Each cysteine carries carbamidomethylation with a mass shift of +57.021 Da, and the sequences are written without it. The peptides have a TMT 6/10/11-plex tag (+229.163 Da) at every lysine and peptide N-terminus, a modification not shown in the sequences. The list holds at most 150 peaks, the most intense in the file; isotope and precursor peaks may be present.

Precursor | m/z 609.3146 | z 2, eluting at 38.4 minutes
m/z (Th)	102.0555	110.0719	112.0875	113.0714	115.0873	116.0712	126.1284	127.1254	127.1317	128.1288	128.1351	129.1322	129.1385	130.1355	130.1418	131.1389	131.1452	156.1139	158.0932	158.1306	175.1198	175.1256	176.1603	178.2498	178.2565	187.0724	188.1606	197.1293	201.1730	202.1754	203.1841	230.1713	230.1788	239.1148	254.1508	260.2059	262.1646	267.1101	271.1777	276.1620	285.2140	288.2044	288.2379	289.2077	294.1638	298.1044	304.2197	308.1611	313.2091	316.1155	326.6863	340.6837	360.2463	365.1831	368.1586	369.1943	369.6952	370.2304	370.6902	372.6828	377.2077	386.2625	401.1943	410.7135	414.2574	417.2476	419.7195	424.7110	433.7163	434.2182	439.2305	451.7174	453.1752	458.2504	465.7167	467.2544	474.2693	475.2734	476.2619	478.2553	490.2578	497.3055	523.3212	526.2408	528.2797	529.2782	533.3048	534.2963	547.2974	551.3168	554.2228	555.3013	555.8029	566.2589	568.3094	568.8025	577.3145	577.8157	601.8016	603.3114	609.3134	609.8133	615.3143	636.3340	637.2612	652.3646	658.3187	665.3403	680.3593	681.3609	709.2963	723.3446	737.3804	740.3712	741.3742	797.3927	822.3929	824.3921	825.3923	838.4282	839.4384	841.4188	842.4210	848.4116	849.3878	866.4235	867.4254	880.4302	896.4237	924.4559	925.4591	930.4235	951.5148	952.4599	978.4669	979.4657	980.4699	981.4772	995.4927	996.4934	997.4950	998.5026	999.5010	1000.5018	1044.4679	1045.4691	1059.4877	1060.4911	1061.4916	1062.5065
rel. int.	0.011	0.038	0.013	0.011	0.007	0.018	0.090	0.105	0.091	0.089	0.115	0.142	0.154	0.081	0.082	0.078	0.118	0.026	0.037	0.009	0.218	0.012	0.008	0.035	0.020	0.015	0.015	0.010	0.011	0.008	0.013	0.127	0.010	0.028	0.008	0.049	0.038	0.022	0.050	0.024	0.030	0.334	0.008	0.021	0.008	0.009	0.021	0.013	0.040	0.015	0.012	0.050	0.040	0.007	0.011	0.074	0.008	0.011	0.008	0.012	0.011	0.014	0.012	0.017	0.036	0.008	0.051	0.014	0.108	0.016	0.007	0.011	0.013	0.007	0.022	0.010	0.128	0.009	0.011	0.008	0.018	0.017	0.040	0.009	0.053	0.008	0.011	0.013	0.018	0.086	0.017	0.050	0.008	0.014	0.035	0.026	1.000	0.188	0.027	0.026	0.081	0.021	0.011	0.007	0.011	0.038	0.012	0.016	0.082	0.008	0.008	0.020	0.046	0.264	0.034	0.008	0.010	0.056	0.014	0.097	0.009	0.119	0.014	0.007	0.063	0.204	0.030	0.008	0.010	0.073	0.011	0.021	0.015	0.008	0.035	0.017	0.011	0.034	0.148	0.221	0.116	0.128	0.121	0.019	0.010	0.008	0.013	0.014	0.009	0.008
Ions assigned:
* 175.1198 = y1 +R
* 288.2044 = y2 +I
* 417.2476 = y3 +E
* 474.2693 = y4 +G
* 603.3114 = y5 +E
* 740.3712 = y6 +H
* 370.6902 = y6^2
* 841.4188 = y7 +T
* 377.2077 = b1 +M[+15.9949]
* 478.2553 = b2 +T
* 615.3143 = b3 +H
* 372.6828 = b4^2 +E
* 401.1943 = b5^2 +G
* 930.4235 = b6 +E
* 465.7167 = b6^2
* 158.0932 = y1-NH3
* 271.1777 = y2-NH3
* 723.3446 = y6-NH3
* 824.3921 = y7-NH3
* 414.2574 = b2-CH4SO
* 551.3168 = b3-CH4SO
* 680.3593 = b4-CH4SO
* 737.3804 = b5-CH4SO
* 866.4235 = b6-CH4SO
* 577.3145 = prec-CH4SO^2
* 609.3134 = prec^2
* 298.1044 = int(EGE-H2O)
* 316.1155 = int(EGE)
* 368.1586 = int(THE)
* 453.1752 = int(HEGE)
* 102.0555 = imm(E)
* 110.0719 = imm(H)
* 112.0875 = imm(R-NH3)
* 230.1713 = intact tag
* 126.1284 = reporter ion
* 127.1254 = reporter ion
* 127.1317 = reporter ion
* 128.1288 = reporter ion
* 128.1351 = reporter ion
* 129.1322 = reporter ion
* 129.1385 = reporter ion
* 130.1355 = reporter ion
* 130.1418 = reporter ion
* 131.1389 = reporter ion
* 131.1452 = reporter ion
* 289.2077 = y2 M+1
* 475.2734 = y4 M+1
* 577.8157 = prec-CH4SO^2 M+1
* 609.8133 = prec^2 M+1
* 681.3609 = b4-CH4SO M+1
* 741.3742 = y6 M+1
* 825.3923 = y7-NH3 M+1
* 842.4210 = y7 M+1
* 867.4254 = b6-CH4SO M+1
Peptide candidates:
1. M[+15.9949]THEGEIR: 99%
Monoisotopic mass: 1216.6073 Da | Error: +6.0 ppm | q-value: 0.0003 | Stretches of unproven order: none

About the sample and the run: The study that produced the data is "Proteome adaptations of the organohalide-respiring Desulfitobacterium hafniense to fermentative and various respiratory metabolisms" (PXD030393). Organism(s): Desulfitobacterium hafniense DCB-2. Sample details: strain: DCB-2; material: cells; extract: OFF-Gel peptide fraction; fraction: 05. Digestion: trypsin. MS instrument: Orbitrap Fusion Lumos | fragmentation: HCD.